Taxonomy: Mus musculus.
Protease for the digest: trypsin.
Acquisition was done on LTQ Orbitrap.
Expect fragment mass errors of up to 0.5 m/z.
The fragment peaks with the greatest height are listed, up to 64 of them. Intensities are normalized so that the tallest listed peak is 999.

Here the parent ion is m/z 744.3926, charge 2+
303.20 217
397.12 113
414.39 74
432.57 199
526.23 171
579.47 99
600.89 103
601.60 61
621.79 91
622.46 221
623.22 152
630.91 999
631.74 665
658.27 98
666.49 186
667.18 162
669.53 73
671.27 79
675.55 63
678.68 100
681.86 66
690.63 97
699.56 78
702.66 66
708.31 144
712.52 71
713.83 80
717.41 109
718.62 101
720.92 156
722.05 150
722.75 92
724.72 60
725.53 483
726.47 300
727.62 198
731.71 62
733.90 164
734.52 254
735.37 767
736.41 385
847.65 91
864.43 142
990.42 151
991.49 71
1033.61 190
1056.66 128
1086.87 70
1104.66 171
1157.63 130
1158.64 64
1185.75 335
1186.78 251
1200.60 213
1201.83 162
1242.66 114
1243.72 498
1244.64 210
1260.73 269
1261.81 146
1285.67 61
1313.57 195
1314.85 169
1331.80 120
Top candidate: (+57.02)-VAPLGEEFREGAR (85%); anything else (15%)
PTMs: carbamidomethylation on the N-terminus | Theoretical neutral mass: 1486.7528 Da | Intensity explained: 30% | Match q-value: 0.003 | Species: Bos taurus | Measured neutral mass: 1486.771 Da
Peak assignments:
303.20 → y3
864.43 → y7
1260.73 → y11
630.91 → y11^2
1331.80 → y12
666.49 → y12^2
1056.66 → b9
1185.75 → b10
1242.66 → b11
1313.57 → b12
414.39 → y4-H2O
717.41 → y6-H2O
1033.61 → y9-NH3
1285.67 → a12
1186.78 → b10 13C
1261.81 → y11 13C